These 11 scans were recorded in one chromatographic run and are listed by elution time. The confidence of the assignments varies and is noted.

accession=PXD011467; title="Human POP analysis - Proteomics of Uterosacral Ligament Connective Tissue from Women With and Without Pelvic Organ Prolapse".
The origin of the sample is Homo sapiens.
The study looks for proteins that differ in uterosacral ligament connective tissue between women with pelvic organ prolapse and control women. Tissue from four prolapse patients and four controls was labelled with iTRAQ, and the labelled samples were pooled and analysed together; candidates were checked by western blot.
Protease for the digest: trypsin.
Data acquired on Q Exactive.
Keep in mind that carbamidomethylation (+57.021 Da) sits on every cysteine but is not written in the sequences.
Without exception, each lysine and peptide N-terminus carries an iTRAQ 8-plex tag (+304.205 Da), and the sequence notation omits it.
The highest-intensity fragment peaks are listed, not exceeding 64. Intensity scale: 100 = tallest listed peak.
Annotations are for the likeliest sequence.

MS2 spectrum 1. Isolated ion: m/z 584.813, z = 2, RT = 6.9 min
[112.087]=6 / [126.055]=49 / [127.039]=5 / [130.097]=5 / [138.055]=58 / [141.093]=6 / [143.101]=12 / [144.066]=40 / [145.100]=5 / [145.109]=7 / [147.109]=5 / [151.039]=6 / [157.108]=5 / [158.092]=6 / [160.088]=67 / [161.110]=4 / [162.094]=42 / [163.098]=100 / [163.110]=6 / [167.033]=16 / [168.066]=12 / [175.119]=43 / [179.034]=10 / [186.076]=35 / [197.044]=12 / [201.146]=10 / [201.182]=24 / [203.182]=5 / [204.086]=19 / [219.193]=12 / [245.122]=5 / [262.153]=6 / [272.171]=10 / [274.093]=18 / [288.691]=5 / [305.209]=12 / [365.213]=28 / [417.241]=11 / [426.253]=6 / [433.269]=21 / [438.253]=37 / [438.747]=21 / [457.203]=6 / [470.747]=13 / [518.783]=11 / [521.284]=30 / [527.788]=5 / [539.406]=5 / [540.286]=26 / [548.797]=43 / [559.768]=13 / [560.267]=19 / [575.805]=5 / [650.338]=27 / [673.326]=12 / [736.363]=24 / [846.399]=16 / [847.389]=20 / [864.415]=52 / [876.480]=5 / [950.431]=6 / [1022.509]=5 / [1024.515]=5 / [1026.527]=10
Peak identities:
R-NH3 immonium 112.087
y(1)-H2O 157.108
y(1)-NH3 158.092
y(1) 175.119
y(2)-NH3 245.122
y(2) 262.153
b(1) 433.269
precursor-H2O²⁺ 575.805
y(8) 736.363
Best hit: QGSGTTASR (45%); alternatively something unlisted (55%)
Neutral mass: 1167.611 Da

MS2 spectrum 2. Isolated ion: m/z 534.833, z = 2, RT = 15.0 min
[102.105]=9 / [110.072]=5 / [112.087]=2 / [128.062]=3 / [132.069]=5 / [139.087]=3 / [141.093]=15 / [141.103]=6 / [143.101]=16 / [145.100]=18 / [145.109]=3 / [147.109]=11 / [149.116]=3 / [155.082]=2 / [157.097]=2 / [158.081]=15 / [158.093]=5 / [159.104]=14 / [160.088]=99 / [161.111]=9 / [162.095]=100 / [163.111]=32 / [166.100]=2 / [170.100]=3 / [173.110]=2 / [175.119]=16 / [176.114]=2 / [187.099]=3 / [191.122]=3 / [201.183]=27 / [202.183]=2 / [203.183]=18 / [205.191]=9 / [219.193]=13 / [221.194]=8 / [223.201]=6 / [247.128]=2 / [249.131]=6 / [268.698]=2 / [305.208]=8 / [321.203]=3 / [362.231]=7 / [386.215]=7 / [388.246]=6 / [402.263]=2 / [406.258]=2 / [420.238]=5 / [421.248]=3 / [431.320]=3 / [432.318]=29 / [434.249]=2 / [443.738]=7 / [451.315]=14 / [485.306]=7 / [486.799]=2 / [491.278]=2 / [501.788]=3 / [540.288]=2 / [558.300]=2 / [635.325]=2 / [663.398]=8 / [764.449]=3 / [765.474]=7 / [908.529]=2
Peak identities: no ion series assigned
Best hit: none found
Neutral mass: 1067.651 Da

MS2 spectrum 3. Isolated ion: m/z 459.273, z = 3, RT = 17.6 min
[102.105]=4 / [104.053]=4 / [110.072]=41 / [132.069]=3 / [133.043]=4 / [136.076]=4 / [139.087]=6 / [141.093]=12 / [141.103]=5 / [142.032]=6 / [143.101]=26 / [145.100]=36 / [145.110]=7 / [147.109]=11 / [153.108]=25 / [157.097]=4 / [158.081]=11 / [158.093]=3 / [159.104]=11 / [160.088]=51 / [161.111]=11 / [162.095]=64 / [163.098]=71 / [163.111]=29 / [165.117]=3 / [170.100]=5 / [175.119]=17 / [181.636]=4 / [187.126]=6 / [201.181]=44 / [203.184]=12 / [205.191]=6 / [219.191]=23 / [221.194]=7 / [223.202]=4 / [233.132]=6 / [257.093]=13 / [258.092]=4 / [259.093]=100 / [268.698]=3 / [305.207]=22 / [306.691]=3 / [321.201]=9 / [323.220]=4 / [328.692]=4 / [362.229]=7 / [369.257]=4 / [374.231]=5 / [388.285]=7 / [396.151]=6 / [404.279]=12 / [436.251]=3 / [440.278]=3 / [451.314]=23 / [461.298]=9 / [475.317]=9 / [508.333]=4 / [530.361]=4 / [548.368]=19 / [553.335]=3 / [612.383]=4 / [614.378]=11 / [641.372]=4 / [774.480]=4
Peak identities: no ion series assigned
Best hit: none found
Neutral mass: 1374.797 Da

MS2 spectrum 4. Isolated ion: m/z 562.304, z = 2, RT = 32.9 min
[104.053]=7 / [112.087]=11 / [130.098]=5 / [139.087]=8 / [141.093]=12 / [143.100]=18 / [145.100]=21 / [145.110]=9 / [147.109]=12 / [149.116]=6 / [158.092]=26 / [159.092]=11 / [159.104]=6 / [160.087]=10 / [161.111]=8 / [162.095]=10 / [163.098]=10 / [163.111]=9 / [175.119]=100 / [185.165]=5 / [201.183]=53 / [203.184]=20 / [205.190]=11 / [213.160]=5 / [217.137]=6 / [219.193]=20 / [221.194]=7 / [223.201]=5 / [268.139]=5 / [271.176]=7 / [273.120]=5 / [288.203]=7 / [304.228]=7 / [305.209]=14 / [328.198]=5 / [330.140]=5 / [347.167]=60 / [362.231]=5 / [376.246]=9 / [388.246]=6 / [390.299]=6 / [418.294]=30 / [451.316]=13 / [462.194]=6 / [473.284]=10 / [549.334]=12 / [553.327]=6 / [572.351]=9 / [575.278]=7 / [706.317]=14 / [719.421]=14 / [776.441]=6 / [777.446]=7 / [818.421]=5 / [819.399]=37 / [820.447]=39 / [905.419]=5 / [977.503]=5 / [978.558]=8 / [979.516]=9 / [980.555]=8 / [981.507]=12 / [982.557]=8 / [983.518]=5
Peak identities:
M immonium 104.053
R-NH3 immonium 112.087
y(1)-NH3 158.092
y(1) 175.119
y(2)-NH3 273.120
y(3)-NH3 330.140
y(3) 347.167
a(1) 390.299
b(1) 418.294
y(4) 462.194
b(2) 549.334
y(5) 575.278
y(6) 706.317
b(4) 777.446
Best hit: LMLDGDR (80%); alternatively something unlisted (20%)
Neutral mass: 1122.593 Da

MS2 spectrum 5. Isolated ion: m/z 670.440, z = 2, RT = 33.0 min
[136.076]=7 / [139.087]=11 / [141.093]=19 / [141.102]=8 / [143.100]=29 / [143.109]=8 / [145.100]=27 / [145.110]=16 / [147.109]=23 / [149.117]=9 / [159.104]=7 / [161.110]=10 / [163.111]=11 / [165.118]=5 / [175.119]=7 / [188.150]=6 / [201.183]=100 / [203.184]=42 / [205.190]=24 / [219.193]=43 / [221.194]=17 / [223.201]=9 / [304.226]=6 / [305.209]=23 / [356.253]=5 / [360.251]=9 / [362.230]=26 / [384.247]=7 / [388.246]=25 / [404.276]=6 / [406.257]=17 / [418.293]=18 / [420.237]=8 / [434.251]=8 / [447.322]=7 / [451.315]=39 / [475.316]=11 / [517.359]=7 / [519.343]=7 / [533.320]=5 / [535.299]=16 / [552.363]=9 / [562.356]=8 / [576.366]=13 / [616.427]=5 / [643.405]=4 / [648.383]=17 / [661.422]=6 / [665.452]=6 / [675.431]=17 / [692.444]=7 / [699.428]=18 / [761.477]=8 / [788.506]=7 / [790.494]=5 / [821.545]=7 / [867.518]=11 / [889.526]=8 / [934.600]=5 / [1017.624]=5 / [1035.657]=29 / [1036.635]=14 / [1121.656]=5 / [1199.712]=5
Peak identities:
intact tag 305.209
b(1) 406.257
y(1) 451.315
b(2) 519.343
y(2) 552.363
b(3) 576.366
y(3) 665.452
b(4) 675.431
b(5) 788.506
y(5) 821.545
Best hit: TIGVITK (75%); alternatively something unlisted (25%)
Neutral mass: 1338.865 Da

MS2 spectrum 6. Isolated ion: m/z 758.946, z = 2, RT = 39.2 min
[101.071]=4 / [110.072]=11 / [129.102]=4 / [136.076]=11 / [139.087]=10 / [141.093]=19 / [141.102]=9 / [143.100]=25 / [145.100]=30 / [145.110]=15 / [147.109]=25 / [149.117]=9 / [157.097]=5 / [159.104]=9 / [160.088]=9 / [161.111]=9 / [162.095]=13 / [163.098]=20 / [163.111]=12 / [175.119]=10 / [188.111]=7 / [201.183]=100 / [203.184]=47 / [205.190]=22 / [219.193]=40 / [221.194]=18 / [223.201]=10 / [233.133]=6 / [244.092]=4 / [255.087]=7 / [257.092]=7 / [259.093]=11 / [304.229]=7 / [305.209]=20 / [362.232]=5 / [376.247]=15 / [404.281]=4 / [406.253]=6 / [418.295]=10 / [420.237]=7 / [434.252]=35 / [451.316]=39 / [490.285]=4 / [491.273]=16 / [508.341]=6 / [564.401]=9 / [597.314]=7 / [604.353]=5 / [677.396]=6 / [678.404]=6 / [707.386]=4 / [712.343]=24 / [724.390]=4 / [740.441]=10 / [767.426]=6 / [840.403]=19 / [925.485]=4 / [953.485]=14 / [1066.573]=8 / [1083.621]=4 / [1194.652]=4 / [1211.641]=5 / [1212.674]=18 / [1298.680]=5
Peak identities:
Q immonium 101.071
Y immonium 136.076
intact tag 305.209
a(1) 406.253
b(1) 434.252
y(1) 451.316
y(2) 564.401
b(2) 597.314
b(3) 712.343
b(4) 840.403
a(5) 925.485
b(5) 953.485
b(6) 1066.573
y(6) 1083.621
Best hit: EYDQLLK (80%); alternatively something unlisted (20%)
Neutral mass: 1515.877 Da

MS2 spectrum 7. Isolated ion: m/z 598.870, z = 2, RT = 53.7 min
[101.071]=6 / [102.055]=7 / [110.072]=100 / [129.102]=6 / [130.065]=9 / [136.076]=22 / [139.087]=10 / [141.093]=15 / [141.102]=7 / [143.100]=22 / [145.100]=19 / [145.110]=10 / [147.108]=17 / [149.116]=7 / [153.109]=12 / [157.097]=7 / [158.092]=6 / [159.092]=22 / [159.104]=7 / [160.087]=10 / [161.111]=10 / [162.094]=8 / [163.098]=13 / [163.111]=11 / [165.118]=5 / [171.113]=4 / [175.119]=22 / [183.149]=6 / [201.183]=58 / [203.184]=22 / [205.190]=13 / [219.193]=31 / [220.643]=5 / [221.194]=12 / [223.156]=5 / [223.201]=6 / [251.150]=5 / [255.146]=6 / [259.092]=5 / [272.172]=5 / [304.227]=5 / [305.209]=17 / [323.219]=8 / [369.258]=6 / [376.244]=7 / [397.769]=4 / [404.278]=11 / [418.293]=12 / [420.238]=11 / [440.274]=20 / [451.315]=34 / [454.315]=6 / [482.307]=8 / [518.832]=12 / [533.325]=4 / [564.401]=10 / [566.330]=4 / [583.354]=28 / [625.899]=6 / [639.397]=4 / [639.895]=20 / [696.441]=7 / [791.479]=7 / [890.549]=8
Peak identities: no ion series assigned
Best hit: unidentified
Neutral mass: 1195.725 Da

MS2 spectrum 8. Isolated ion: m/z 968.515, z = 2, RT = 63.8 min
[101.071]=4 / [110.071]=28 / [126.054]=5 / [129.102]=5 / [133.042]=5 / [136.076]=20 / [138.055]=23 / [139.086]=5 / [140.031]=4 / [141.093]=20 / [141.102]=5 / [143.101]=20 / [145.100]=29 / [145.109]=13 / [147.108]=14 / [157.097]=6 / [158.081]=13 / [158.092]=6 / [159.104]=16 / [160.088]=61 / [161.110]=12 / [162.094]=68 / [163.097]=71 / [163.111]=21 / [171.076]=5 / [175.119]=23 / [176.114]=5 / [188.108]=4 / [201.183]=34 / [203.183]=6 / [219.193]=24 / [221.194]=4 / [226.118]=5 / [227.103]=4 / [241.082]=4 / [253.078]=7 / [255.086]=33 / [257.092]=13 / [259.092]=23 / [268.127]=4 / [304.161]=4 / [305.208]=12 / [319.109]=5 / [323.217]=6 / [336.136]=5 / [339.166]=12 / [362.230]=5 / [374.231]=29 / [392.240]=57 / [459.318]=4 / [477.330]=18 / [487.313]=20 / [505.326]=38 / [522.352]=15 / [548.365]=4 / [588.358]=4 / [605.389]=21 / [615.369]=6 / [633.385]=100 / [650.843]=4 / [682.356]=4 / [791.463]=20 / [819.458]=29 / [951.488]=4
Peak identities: no ion series assigned
Best hit: none found
Neutral mass: 1935.015 Da

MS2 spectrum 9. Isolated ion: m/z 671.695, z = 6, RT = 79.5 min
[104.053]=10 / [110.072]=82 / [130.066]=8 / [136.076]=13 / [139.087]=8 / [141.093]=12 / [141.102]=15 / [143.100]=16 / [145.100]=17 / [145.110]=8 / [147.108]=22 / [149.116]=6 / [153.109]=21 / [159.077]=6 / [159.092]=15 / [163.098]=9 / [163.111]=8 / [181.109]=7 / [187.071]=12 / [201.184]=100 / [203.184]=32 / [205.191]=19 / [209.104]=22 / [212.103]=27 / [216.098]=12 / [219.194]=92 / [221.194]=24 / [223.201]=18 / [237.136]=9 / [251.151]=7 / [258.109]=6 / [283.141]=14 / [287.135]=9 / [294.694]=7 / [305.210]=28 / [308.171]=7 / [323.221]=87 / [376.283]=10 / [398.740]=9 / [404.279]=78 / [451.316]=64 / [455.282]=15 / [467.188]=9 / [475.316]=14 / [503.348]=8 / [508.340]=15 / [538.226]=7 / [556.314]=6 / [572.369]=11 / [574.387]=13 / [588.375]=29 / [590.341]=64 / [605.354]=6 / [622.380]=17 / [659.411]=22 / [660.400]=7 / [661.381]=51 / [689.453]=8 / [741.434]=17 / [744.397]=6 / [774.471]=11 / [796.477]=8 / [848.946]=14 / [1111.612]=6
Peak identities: no ion series assigned
Best hit: unassigned
Neutral mass: 4024.126 Da

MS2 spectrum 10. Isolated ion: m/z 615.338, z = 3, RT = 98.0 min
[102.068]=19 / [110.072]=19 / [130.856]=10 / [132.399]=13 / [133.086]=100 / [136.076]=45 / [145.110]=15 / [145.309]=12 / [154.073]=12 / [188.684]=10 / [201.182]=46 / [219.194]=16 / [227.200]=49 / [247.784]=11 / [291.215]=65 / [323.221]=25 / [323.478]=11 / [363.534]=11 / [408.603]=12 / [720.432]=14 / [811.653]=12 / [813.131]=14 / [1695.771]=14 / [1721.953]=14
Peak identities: no ion series assigned
Best hit: unknown
Neutral mass: 1842.992 Da

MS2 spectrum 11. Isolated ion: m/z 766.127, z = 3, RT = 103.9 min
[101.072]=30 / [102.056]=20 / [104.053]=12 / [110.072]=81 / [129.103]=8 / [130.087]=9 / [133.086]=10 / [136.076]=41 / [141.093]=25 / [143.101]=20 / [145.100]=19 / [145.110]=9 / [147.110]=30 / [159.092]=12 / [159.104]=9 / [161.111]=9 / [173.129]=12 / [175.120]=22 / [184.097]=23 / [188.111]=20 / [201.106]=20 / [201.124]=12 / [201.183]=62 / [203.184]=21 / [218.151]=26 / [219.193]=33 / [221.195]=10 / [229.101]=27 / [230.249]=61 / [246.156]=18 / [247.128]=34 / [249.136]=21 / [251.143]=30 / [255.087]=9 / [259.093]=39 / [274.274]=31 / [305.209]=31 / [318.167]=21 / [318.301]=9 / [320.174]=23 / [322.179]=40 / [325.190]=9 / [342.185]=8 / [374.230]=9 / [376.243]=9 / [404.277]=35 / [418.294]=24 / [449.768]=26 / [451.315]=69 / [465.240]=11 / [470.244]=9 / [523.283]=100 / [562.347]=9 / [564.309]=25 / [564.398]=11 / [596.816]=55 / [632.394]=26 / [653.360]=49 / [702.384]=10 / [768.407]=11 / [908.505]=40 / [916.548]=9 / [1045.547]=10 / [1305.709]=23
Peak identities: no ion series assigned
Best hit: no reliable match
Neutral mass: 2295.359 Da